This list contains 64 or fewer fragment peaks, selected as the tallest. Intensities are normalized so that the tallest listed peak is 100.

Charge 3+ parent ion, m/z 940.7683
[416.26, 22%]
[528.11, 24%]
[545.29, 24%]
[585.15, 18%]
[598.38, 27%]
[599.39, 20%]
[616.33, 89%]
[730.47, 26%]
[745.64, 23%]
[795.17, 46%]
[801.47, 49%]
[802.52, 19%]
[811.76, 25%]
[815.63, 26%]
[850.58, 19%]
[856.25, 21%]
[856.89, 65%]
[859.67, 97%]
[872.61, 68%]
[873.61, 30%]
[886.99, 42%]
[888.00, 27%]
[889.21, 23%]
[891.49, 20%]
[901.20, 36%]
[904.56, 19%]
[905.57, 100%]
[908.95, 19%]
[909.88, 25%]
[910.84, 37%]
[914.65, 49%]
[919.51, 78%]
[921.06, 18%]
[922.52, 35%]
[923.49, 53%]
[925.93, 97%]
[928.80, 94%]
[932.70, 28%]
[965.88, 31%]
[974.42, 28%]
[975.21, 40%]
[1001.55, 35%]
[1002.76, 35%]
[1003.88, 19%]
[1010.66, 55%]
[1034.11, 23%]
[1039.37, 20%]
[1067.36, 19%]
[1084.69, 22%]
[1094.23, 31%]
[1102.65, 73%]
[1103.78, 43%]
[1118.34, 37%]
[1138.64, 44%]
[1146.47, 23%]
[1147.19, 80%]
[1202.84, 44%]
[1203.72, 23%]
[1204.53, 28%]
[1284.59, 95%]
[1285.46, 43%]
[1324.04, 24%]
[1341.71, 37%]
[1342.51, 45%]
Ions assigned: y3 (416.26) | b4 (528.11) | y4 (545.29) | y5-H2O (598.38) | y5 (616.33) | b11++ (730.47) | b12++ (795.17) | b13-H2O++ (850.58) | y20+++ (856.89) | b13++ (859.67) | y14++ (891.49) | b14++ (909.88) | b15++ (974.42) | y8 (1002.76) | y8 13C (1003.88) | y16++ (1034.11) | b8 (1039.37) | b18++ (1138.64) | y18++ (1147.19) | b19++ (1202.84) | y19++ (1204.53) | y20++ (1284.59) | b21++ (1324.04) | y21++ (1342.51)
Assignment: HDC(cam)DLLREQYEEETEAK(cm)AELQR [75%]
Measured neutral mass: 2819.283 Da

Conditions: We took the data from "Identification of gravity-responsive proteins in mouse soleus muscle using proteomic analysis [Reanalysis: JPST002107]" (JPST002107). The sample material stems from Mus musculus. enzyme=trypsin. Setup: LTQ Orbitrap Elite, CID. Fragment tolerance: 0.5 m/z.